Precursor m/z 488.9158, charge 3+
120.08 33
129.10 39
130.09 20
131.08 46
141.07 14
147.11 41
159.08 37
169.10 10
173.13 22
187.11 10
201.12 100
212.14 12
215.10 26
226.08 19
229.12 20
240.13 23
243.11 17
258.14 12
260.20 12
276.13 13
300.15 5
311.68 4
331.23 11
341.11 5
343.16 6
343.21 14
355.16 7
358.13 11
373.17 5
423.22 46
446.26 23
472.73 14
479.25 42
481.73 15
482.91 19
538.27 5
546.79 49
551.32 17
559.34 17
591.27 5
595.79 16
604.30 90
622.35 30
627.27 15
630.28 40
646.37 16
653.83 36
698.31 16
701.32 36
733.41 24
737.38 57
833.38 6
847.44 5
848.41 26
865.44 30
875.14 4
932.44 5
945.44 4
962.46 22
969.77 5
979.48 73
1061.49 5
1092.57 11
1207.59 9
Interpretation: GTVDINQDAKFEK (prob. 99%)
Modified residues: none
Theoretical neutral mass: 1463.7256 Da
Precursor mass error: -0.0 ppm
Intensity explained: 73%
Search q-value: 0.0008
Measured neutral mass: 1463.726 Da
Residues the ladder does not order: G1-T2, F11-E12
Assigned peaks: 120.08 immonium F, 129.10 y1-H2O, 130.09 y1-NH3, 131.08 a2, 141.07 b2-H2O, 147.11 y1, 159.08 b2, 173.13 int(TV-CO), 187.11 int(VD-CO), 201.12 int(TV), 215.10 int(VD), 229.12 int(DI), 240.13 b3-H2O, 243.11 int(NQ), 258.14 b3, 311.68 y5^2, 343.16 int(DIN), 355.16 b4-H2O, 358.13 int(NQD), 373.17 b4, 423.22 y3, 481.73 y8-NH3^2, 482.91 p-H2O^3, 538.27 y9-NH3^2, 546.79 y9^2, 551.32 y4, 595.79 y10-NH3^2, 604.30 y10^2, 622.35 y5, 653.83 y11^2, 737.38 y6, 848.41 y7-NH3, 865.44 y7, 962.46 y8-NH3, 979.48 y8, 1092.57 y9, 1207.59 y10

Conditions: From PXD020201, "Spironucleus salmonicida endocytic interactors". Source organism: Spironucleus salmonicida. Sample conditions: extract: native anti-HA co-immunoprecipitation eluate. Proteolysis: trypsin. Mass spectrometer: Orbitrap Fusion Lumos.